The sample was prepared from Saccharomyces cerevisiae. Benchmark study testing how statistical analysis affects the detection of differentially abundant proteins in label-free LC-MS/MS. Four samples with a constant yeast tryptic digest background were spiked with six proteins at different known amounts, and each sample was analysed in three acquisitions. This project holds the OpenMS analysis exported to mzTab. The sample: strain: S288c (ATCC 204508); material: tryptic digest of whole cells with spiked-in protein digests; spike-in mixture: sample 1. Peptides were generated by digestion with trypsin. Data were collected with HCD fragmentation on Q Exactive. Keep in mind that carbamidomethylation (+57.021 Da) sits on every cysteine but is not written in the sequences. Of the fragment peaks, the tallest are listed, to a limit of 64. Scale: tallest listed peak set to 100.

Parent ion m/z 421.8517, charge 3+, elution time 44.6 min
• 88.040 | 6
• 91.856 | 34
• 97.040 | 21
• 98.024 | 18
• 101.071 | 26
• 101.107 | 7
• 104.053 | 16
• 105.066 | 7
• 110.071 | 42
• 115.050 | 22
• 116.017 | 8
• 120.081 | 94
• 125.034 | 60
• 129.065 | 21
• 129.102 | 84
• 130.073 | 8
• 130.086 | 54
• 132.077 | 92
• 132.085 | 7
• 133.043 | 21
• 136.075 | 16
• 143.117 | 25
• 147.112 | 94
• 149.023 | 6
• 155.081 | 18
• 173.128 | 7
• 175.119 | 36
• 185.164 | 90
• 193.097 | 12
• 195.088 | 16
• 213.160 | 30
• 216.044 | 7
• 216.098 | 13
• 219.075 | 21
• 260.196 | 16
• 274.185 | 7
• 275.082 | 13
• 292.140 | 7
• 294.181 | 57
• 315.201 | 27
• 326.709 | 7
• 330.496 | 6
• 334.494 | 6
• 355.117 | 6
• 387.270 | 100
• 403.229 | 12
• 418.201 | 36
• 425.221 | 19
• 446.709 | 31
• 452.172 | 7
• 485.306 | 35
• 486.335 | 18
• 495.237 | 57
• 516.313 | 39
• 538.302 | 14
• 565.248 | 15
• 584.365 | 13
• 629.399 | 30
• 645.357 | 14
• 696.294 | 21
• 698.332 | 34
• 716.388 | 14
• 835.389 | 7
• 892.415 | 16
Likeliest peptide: NCPGHCLMFK [confident, 99%]
Calculated monoisotopic mass: 1262.5359 Da
Matched intensity: 43%
Source protein: Threonine--tRNA ligase, cytoplasmic (THS1, P04801)
Precursor neutral mass: 1262.533 Da
Termini: one end was not made by the enzyme
Residues the ladder does not order: N1-C2
Explained peaks:
• 88.040 | 6 = unknown
• 91.856 | 34 = unknown
• 97.040 | 21 = unknown
• 98.024 | 18 = unknown
• 101.071 | 26 = unknown
• 101.107 | 7 = imm K
• 104.053 | 16 = imm M
• 105.066 | 7 = unknown
• 110.071 | 42 = imm H
• 115.050 | 22 = unknown
• 116.017 | 8 = unknown
• 120.081 | 94 = imm F
• 125.034 | 60 = unknown
• 129.065 | 21 = unknown
• 129.102 | 84 = y1-H2O
• 130.073 | 8 = unknown
• 130.086 | 54 = y1-NH3
• 132.077 | 92 = unknown
• 132.085 | 7 = unknown
• 133.043 | 21 = imm C(cam)
• 136.075 | 16 = unknown
• 143.117 | 25 = unknown
• 147.112 | 94 = y1
• 149.023 | 6 = unknown
• 155.081 | 18 = unknown
• 173.128 | 7 = unknown
• 175.119 | 36 = unknown
• 185.164 | 90 = unknown
• 193.097 | 12 = unknown
• 195.088 | 16 = unknown
• 213.160 | 30 = unknown
• 216.044 | 7 = unknown
• 216.098 | 13 = unknown
• 219.075 | 21 = unknown
• 260.196 | 16 = unknown
• 274.185 | 7 = unknown
• 275.082 | 13 = b2
• 292.140 | 7 = PGH internal
• 294.181 | 57 = y2
• 315.201 | 27 = unknown
• 326.709 | 7 = unknown
• 330.496 | 6 = y8+++
• 334.494 | 6 = unknown
• 355.117 | 6 = b6-NH3++
• 387.270 | 100 = unknown
• 403.229 | 12 = unknown
• 418.201 | 36 = y6++
• 425.221 | 19 = y3
• 446.709 | 31 = y7++
• 452.172 | 7 = CPGH internal
• 485.306 | 35 = unknown
• 486.335 | 18 = unknown
• 495.237 | 57 = y8++
• 516.313 | 39 = unknown
• 538.302 | 14 = y4
• 565.248 | 15 = unknown
• 584.365 | 13 = unknown
• 629.399 | 30 = unknown
• 645.357 | 14 = unknown
• 696.294 | 21 = PGHCLM internal
• 698.332 | 34 = y5
• 716.388 | 14 = unknown
• 835.389 | 7 = y6
• 892.415 | 16 = y7